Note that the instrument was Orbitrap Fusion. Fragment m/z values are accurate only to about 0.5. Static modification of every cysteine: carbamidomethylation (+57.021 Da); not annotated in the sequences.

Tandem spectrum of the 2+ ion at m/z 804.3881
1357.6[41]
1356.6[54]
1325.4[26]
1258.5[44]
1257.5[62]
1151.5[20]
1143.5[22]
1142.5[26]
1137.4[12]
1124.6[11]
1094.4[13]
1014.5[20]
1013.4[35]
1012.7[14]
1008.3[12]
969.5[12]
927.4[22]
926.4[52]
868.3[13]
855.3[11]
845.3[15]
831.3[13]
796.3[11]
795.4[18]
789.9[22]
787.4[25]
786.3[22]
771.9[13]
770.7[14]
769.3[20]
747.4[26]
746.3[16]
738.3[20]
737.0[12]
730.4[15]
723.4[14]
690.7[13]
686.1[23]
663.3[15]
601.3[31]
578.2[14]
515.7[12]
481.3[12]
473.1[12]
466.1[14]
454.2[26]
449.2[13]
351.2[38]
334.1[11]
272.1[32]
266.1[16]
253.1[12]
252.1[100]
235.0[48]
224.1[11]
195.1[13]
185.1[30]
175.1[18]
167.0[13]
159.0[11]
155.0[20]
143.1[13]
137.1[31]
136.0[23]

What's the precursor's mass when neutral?
From (m/z − 1.00728) × 2 we get 1606.762 Da.

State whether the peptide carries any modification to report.
Yes, the peptide bears a heavy SILAC label on R14.

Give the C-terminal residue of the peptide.
R, that is, arginine.

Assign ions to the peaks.
y1 +R(+10) at 185.1; y4 +PAT at 454.2; y5 +F at 601.3; y6 +E at 730.4; y8 +PV at 926.4; y9 +S at 1013.4; y10 +E at 1142.5; y11 +D at 1257.5; y12 +V at 1356.6; y13^2 +H at 747.4; b2 +NH at 252.1; b3 +V at 351.2; b4 +D at 466.1; y1-H2O at 167.0; y10-H2O at 1124.6; b2-NH3 at 235.0; b3-NH3 at 334.1; b4-NH3 at 449.2; b5-NH3 at 578.2; b10-NH3 at 1137.4; a2 at 224.1; precursor-H2O^2 at 795.4; y8 iso1 at 927.4; y9 iso1 at 1014.5; y10 iso1 at 1143.5; y11 iso1 at 1258.5; y12 iso1 at 1357.6

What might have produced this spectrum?
NHVDESPVEFPATR(+10)
How sure: very high, 99%